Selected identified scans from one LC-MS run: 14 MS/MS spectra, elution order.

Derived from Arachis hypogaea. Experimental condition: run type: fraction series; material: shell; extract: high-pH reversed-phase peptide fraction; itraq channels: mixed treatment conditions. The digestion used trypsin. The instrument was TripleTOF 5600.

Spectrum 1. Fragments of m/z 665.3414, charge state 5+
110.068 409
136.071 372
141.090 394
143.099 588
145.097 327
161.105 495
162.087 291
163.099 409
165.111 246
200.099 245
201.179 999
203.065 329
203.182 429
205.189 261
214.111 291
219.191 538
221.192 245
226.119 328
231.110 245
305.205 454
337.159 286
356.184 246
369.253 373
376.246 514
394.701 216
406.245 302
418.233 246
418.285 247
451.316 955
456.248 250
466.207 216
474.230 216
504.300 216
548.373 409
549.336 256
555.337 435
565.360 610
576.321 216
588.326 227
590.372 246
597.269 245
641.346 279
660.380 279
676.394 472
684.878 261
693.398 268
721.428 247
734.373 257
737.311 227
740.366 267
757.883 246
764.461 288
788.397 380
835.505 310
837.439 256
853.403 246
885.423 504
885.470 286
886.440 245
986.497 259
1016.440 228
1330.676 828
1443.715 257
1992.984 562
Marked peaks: 451.316 -> y1 +K[iTRAQ8plex], 565.360 -> y2 +N, 764.461 -> y4 +AQ, 835.505 -> y5 +A, 376.246 -> b1 +[iTRAQ8plex]-A, 504.300 -> b2 +Q, 1443.715 -> b12, 757.883 -> b13++ +A, 676.394 -> y3-NH3, 588.326 -> b3-NH3
Sequence: [iTRAQ8plex]-AQTSQTVGGHDGAASEGQSDSIVAAQNK[iTRAQ8plex] (prob. 90%)
Formula: C122[13C]14H224N42[15N]2O52
Cleavages seen: 8 of 27
Protein's organism: Arachis hypogaea

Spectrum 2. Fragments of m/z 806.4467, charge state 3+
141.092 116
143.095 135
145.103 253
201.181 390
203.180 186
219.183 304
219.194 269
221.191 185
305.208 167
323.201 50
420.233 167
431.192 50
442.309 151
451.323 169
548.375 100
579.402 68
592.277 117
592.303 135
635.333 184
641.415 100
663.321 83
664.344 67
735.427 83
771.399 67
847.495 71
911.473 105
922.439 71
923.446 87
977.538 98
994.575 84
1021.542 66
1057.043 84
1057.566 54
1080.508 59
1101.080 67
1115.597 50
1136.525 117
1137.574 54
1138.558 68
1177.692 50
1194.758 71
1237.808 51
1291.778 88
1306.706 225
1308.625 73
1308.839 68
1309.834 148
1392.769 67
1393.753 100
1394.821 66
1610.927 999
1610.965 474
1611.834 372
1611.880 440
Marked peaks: 451.323 -> y1 +K[iTRAQ8plex], 442.309 -> y2++ +K[iTRAQ8plex], 1194.758 -> y5 +PVD, 641.415 -> y6++ +S, 420.233 -> b1 +[iTRAQ8plex]-D, 592.277 -> b3 +GD, 663.321 -> b4 +A, 922.439 -> b6 +MQ, 1136.525 -> b8 +VD
Sequence: [iTRAQ8plex]-DGDAMQVDSPVDK[iTRAQ8plex]K[iTRAQ8plex] (prob. 90%)
Formula: C82[13C]21H173N26[15N]3O34S
Cleavages seen: 8 of 13

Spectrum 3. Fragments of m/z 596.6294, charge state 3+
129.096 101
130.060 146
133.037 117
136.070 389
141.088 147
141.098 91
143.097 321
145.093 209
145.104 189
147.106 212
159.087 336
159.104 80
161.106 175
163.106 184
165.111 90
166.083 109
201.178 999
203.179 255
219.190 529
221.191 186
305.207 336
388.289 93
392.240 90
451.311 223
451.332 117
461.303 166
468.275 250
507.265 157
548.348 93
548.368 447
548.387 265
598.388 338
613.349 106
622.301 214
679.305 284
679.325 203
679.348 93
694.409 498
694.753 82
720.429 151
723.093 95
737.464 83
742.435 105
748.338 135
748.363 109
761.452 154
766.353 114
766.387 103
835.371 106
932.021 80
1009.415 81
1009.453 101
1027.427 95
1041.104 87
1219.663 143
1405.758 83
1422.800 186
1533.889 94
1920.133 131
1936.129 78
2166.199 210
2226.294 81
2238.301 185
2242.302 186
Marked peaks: 166.083 -> y1 +F, 598.388 -> y2 +K[iTRAQ8plex], 761.452 -> y3 +Y, 392.240 -> b1 +[iTRAQ8plex]-S, 507.265 -> b2 +D, 622.301 -> b3 +D, 679.325 -> b4 +G, 766.353 -> b5 +S, 1027.427 -> b7 +C[Carbamidomethyl]T, 748.338 -> b5-H2O, 1009.415 -> b7-H2O
Sequence: [iTRAQ8plex]-SDDGSC[Carbamidomethyl]TYK[iTRAQ8plex]F (prob. 90%)
Formula: C63[13C]14H118N18[15N]2O26S
Cleavages seen: 8 of 9

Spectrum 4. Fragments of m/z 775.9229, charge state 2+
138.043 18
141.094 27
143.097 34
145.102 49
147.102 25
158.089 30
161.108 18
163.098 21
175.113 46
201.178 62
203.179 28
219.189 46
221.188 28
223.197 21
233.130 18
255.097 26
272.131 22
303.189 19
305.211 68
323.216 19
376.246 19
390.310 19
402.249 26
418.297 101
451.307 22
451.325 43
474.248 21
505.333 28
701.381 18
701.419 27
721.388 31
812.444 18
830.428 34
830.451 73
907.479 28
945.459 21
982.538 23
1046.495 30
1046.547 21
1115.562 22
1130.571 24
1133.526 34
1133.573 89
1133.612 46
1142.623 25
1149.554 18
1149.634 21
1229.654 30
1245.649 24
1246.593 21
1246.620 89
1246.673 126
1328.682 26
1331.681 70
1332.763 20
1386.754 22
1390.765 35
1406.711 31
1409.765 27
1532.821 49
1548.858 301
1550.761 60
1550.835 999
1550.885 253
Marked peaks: 402.249 -> y3 +INR, 701.381 -> y6 +GLE, 830.428 -> y7 +E, 945.459 -> y8 +D, 1046.495 -> y9 +T, 1133.526 -> y10 +S, 418.297 -> b1 +[iTRAQ8plex]-L, 505.333 -> b2 +S, 907.479 -> b6, 158.089 -> y1-NH3, 272.131 -> y2-NH3, 1550.835 -> prec, 305.211 -> intact tag
Sequence: [iTRAQ8plex]-LSTDEGLEINR (prob. 90%)
Formula: C58[13C]7H111N18[15N]O24
Cleavages seen: 7 of 10

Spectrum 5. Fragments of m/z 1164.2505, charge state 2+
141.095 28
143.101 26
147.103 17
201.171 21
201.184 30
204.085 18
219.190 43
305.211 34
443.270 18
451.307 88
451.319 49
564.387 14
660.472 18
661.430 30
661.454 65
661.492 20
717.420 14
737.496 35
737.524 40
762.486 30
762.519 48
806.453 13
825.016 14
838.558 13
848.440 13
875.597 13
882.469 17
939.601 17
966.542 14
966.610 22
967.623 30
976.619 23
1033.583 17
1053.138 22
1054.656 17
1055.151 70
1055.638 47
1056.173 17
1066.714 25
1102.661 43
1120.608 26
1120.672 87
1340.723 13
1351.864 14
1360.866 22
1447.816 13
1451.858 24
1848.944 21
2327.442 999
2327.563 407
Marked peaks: 451.319 -> y1 +K[iTRAQ8plex], 661.454 -> y3 +PL, 875.597 -> y5 +IT, 976.619 -> y6 +T, 1360.866 -> y10, 737.524 -> b1 +[iTRAQ8plex]-K[iTRAQ8plex], 838.558 -> b2 +T, 1351.864 -> b7, 825.016 -> b10-H2O++, 939.601 -> a3, 305.211 -> intact tag
Sequence: [iTRAQ8plex]-K[iTRAQ8plex]TEVLATTITPLK[iTRAQ8plex] (prob. 90%)
Formula: C85[13C]21H187N24[15N]3O29
Cleavages seen: 7 of 12

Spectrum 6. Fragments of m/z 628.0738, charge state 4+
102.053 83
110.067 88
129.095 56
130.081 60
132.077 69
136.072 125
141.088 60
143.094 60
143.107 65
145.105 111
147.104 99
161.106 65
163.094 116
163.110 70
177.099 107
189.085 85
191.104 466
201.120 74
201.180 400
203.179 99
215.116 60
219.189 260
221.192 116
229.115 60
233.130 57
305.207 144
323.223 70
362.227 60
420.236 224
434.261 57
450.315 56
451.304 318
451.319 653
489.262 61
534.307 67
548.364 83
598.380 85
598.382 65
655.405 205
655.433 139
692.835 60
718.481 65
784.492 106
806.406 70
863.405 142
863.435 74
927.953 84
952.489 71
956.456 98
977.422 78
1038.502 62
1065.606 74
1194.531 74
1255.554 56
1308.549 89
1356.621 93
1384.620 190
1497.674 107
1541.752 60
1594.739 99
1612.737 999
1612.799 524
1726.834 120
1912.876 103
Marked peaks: 451.319 -> y1 +K[iTRAQ8plex], 598.382 -> y2 +F, 655.405 -> y3 +G, 420.236 -> b1 +[iTRAQ8plex]-D, 1384.620 -> b9, 1612.737 -> b11 +ID, 863.405 -> b12++ +I, 927.953 -> b13++ +E, 956.456 -> b14++ +G, 489.262 -> b2-H2O, 1594.739 -> b11-H2O, 1356.621 -> a9, 102.053 -> E immonium
Sequence: [iTRAQ8plex]-DSEGNYREEIDIEGFK[iTRAQ8plex] (prob. 90%)
Formula: C95[13C]14H169N27[15N]2O38
Cleavages seen: 7 of 15

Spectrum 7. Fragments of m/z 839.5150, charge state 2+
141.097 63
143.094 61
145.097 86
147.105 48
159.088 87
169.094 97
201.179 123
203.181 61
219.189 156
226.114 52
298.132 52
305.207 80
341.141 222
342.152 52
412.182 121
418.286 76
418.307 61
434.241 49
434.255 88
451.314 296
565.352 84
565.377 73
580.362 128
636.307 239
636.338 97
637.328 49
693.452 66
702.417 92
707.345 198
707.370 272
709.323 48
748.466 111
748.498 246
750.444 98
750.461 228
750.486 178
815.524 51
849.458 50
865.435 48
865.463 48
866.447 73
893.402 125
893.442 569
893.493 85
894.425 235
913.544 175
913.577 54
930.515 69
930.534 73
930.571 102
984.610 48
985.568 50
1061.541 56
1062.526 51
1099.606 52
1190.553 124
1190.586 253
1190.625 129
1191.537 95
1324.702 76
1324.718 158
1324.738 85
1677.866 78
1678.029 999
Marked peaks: 451.314 -> y1 +K[iTRAQ8plex], 748.498 -> y4 +PSI, 702.417 -> b3 +[iTRAQ8plex]-LFH, 815.524 -> b4 +I, 930.534 -> b5 +D
Sequence: [iTRAQ8plex]-LFHIDPSIK[iTRAQ8plex] (prob. 90%)
Formula: C65[13C]14H128N18[15N]2O19
Cleavages seen: 4 of 8

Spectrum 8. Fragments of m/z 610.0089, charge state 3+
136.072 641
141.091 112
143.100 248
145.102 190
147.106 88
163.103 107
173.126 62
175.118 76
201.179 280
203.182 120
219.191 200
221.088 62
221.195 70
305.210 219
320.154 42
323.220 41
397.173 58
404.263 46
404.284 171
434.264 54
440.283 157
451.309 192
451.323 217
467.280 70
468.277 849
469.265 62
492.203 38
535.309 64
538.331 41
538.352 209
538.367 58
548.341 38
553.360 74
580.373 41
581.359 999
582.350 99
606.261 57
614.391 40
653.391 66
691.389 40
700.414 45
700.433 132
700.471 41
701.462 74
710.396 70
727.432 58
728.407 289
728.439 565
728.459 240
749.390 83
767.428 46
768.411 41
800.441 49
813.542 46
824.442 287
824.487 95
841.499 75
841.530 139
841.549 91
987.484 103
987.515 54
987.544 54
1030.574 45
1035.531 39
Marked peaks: 451.323 -> y1 +K[iTRAQ8plex], 538.352 -> y2 +S, 710.396 -> y4 +GD, 767.428 -> y5 +G, 824.442 -> y6 +G, 987.515 -> y7 +Y, 468.277 -> b1 +[iTRAQ8plex]-Y, 581.359 -> b2 +I, 728.439 -> b3 +F, 841.499 -> b4 +I, 440.283 -> a1, 553.360 -> a2, 700.433 -> a3
Sequence: [iTRAQ8plex]-YIFIYGGGDSK[iTRAQ8plex] (prob. 99%)
Formula: C72[13C]14H130N18[15N]2O23
Cleavages seen: 9 of 10

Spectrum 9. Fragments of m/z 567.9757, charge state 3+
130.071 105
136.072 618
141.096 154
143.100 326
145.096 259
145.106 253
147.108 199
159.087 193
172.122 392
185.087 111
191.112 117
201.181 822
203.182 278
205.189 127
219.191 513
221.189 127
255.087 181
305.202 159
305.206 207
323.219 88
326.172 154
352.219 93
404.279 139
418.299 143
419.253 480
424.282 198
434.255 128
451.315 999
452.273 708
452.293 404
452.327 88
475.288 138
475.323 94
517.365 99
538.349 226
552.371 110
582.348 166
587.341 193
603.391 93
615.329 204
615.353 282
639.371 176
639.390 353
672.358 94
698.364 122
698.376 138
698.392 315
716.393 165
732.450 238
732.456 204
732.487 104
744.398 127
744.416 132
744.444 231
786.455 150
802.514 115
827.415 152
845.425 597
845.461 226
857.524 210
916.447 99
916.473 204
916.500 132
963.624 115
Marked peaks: 451.315 -> y1 +K[iTRAQ8plex], 582.348 -> y2 +M, 639.371 -> y3 +G, 786.455 -> y4 +F, 452.273 -> b1 +[iTRAQ8plex]-F, 615.353 -> b2 +Y, 716.393 -> b3 +T, 845.425 -> b4 +E, 916.473 -> b5 +A, 698.376 -> b3-H2O, 827.415 -> b4-H2O, 424.282 -> a1, 587.341 -> a2, 136.072 -> Y immonium
Sequence: [iTRAQ8plex]-FYTEAFGMK[iTRAQ8plex] (prob. 99%)
Formula: C66[13C]14H120N16[15N]2O20S
Cleavages seen: 8 of 8
Protein's organism: Arachis hypogaea

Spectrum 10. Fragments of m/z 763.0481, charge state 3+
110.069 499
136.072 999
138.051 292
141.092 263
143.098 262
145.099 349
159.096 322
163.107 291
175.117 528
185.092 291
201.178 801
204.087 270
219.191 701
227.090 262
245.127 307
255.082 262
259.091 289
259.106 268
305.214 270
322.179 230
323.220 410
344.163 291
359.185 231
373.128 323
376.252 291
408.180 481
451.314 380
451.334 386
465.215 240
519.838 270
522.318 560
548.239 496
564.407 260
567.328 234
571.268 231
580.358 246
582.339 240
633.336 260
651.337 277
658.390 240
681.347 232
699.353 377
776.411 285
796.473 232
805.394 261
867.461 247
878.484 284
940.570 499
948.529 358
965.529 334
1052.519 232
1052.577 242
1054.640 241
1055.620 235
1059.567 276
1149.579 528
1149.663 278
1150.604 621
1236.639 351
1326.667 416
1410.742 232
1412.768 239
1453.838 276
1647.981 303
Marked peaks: 175.117 -> y1 +R, 651.337 -> y5, 878.484 -> y7 +NL, 1052.519 -> y9 +SS, 1149.579 -> y10 +P, 1236.639 -> y11 +S, 408.180 -> b3 +[Acetyl]-TTY, 245.127 -> y2-NH3, 633.336 -> y5-H2O, 548.239 -> b5-H2O, 136.072 -> Y immonium
Sequence: [Acetyl]-TTYGTIPTSSSPSSNLEFLSR (prob. 90%)
Formula: C99H155N25O37
Cleavages seen: 7 of 20

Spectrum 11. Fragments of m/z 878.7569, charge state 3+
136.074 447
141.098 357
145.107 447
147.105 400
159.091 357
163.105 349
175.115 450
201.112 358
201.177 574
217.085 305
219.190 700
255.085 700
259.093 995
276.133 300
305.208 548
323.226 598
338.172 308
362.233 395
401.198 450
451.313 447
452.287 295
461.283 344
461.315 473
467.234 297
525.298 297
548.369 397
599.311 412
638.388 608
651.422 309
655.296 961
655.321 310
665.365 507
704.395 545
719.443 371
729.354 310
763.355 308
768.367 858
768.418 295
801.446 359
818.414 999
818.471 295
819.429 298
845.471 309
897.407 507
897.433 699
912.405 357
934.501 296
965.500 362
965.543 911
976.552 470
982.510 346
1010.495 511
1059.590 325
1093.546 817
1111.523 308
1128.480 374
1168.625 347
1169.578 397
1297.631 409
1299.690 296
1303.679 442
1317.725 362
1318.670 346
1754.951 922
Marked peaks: 655.296 -> y5, 768.367 -> y6 +I, 897.407 -> y7 +E, 1010.495 -> y8 +L, 1297.631 -> y11 +EGT, 362.233 -> b1 +[iTRAQ8plex]-G, 704.395 -> b4 +VDQ, 965.500 -> b6 +NF, 1093.546 -> b7 +Q, 1128.480 -> y19-NH3++, 136.074 -> Y immonium
Sequence: [iTRAQ8plex]-GVDQNFQDEEGTLEIGMEYR (prob. 90%)
Formula: C105[13C]7H172N29[15N]O41S
Cleavages seen: 9 of 19

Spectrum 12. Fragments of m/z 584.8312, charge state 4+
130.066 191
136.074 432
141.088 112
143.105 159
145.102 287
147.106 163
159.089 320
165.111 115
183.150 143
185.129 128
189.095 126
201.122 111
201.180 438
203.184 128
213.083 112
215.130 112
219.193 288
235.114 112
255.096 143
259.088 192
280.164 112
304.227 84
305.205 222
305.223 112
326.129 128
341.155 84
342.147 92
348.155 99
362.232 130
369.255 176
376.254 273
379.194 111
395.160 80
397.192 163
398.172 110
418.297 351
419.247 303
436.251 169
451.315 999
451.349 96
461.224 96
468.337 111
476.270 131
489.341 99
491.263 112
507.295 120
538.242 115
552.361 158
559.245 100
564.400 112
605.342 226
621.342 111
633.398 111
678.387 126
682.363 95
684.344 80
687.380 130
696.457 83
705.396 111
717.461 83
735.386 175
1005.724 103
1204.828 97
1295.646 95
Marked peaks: 451.315 -> y1 +K[iTRAQ8plex], 552.361 -> y2 +T, 436.251 -> b1 +[iTRAQ8plex]-M, 507.295 -> b2 +A, 621.342 -> b3 +N, 735.386 -> b4 +N, 136.074 -> Y immonium
Sequence: [iTRAQ8plex]-MANNLEVDALFVYTK[iTRAQ8plex] (prob. 90%)
Formula: C92[13C]14H170N24[15N]2O30S
Cleavages seen: 6 of 14

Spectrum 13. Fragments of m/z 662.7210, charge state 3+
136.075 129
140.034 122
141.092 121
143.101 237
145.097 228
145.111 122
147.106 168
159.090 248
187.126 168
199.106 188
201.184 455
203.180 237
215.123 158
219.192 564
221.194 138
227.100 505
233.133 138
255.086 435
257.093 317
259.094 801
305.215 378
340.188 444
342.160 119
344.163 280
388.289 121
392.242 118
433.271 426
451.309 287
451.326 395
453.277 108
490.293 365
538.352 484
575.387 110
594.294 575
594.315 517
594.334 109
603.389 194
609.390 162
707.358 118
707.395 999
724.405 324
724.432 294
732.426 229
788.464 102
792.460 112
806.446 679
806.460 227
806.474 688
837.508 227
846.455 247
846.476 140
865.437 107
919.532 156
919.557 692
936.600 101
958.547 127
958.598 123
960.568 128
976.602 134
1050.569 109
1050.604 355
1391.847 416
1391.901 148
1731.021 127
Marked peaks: 451.326 -> y1 +K[iTRAQ8plex], 538.352 -> y2 +S, 609.390 -> y3 +A, 724.405 -> y4 +D, 837.508 -> y5 +L, 392.242 -> b1 +[iTRAQ8plex]-S, 594.294 -> b3 +SD, 707.395 -> b4 +I, 806.460 -> b5 +V, 919.532 -> b6 +L, 1050.569 -> b7 +M, 305.215 -> intact tag
Sequence: [iTRAQ8plex]-SSDIVLMVLDASK[iTRAQ8plex] (prob. 99%)
Formula: C73[13C]14H152N20[15N]2O27S
Cleavages seen: 11 of 12

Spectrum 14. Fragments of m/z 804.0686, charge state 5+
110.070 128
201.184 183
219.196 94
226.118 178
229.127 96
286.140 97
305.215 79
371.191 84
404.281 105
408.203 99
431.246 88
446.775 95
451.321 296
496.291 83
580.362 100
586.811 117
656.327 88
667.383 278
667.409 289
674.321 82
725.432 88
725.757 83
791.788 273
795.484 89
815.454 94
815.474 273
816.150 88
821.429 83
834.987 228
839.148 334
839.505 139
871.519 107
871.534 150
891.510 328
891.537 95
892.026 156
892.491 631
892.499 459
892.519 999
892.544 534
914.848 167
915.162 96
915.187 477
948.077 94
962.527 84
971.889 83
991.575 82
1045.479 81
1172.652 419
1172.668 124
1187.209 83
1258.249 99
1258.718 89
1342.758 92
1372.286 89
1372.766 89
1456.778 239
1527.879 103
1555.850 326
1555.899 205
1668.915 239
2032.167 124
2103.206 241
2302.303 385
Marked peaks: 451.321 -> y1 +K[iTRAQ8plex], 580.362 -> y2 +E, 892.499 -> y5 +PQS, 991.575 -> y6 +V, 496.291 -> y6++, 892.519 -> y23+++, 404.281 -> b1 +[iTRAQ8plex]-V, 871.534 -> b5, 914.848 -> b23+++, 1372.766 -> y10-NH3, 1555.899 -> y12-H2O, 286.140 -> internal-DLG, 371.191 -> internal-AALD, 408.203 -> internal-HAAQ, 110.070 -> H immonium, 305.215 -> intact tag, 915.187 -> b23+++ isotope
Sequence: [iTRAQ8plex]-VVRPDWNGLNVLLLHAAQAAALDLGLVPQSEK[iTRAQ8plex] (prob. 90%)
Formula: C168[13C]14H299N49[15N]2O50
Cleavages seen: 8 of 31